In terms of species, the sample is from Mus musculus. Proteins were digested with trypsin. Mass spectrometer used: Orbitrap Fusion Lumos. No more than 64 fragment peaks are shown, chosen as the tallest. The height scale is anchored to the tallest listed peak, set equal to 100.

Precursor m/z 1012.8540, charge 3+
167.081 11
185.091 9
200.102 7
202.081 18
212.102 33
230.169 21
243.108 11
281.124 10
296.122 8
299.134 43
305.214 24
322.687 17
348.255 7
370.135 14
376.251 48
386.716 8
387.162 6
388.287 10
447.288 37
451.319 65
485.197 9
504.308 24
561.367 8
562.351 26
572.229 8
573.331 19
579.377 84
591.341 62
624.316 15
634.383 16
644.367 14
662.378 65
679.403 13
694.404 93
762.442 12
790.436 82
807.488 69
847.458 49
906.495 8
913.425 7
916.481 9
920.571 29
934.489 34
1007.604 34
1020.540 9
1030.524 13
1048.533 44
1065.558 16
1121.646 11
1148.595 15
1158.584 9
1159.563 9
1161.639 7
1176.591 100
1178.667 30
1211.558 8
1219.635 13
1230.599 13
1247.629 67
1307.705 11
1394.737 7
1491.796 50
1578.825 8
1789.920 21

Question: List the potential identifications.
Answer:
  (tmtpro)-AAGSAQGSNQAPNSPSEGNSLLDQK(tmtpro), very high

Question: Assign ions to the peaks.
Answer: b10 1176.59, y3 694.40, y2 579.38, b6 790.44, y4 807.49, b11 1247.63, b5 662.38, y1 451.32, b4 591.34, y11 1491.80, b7 847.46, b1 376.25, b9 1048.53, internal PNS 299.13, b2 447.29, y6 1007.60, b8 934.49, internal PN 212.10, y8 1178.67, y5 920.57, y2-NH3 562.35, whole tag 305.21, b3 504.31, y14 1789.92, b4-H2O 573.33, internal SN 202.08, a5 634.38, a10 1148.60, b5-H2O 644.37, b9-H2O 1030.52, a11 1219.64, b11-NH3 1230.60, a6 762.44, internal NQ 243.11, internal SP-H2O 167.08, y7 1121.65, y9 1307.71, internal PNS-H2O 281.12, b10-NH3 1159.56, b8-H2O 916.48, b10-H2O 1158.58, internal SP 185.09, internal PSEGN 485.20, a9 1020.54, a8 906.50, internal PSEGNS 572.23, y2-H2O 561.37, y12 1578.83, y10 1394.74, internal AQ 200.10, a1 348.26, y8-NH3 1161.64, internal QGSN 387.16

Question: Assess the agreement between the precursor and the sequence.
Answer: Calculated m/z 1012.8541 implies an error of -0.1 ppm.